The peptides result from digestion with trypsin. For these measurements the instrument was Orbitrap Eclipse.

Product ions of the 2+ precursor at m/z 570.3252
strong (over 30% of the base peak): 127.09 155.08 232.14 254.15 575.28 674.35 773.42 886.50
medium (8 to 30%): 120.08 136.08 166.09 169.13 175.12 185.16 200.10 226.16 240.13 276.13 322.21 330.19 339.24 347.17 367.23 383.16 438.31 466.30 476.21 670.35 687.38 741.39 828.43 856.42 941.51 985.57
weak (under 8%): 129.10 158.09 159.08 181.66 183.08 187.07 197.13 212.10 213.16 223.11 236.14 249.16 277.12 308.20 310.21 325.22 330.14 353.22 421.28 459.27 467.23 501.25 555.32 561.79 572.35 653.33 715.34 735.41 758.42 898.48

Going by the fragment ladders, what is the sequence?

Precursor m/z 570.3252, charge 2+, neutral mass 1138.636 Da.

y series, read from the C-terminus, beginning at water plus a proton (19.018):
y1 175.12: +156.10 = R
y2 232.14: +57.02 = G
y3 347.17: +115.03 = D
y4 476.21: +129.04 = E
y5 575.28: +99.07 = V
y6 674.35: +99.07 = V
y7 773.42: +99.07 = V
y8 886.50: +113.08 = L/I
y9 985.57: +99.07 = V
Last y ion to MH+: 154.07 = a gap consistent with G + P

b series from the N-terminal end, starting value H+ (1.007):
b2 155.08: +154.07 = a gap consistent with G + P
b3 254.15: +99.07 = V
b4 367.23: +113.08 = L/I
b5 466.30: +99.07 = V

Result: [gap 154.07]VLVVVEDGR, incomplete where a mass is shown. L = Leu or Ile.

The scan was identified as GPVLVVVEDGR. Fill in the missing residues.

GP accounts for the 154.07 gap (calc. 154.074).
Its calculated mass is 1138.635 Da, and the precursor gives 1138.636.

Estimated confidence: 99%
Matched peaks:
- y1+, 175.12
- y2+, 232.14
- y3+, 347.17
- y4+, 476.21
- y5+, 575.28
- y6+, 674.35
- y7+, 773.42
- y8+, 886.50
- y9+, 985.57
- b2+, 155.08
- b3+, 254.15
- b4+, 367.23
- b5+, 466.30
- y1-NH3+, 158.09
- y3-NH3+, 330.14
- b3-H2O+, 236.14
- a2+, 127.09
- a3+, 226.16
- a4+, 339.24
- a5+, 438.31
- internal PV-CO, 169.13
- internal VL-CO, 185.16
- internal PV, 197.13
- internal VL, 213.16
- internal PVL, 310.21
Probable second peptide in the scan: AQIIVDYYR (2+, m/z 570.81): b2+ 200.10, y3+ 501.25, y5+ 715.34, y6+ 828.43, y7+ 941.51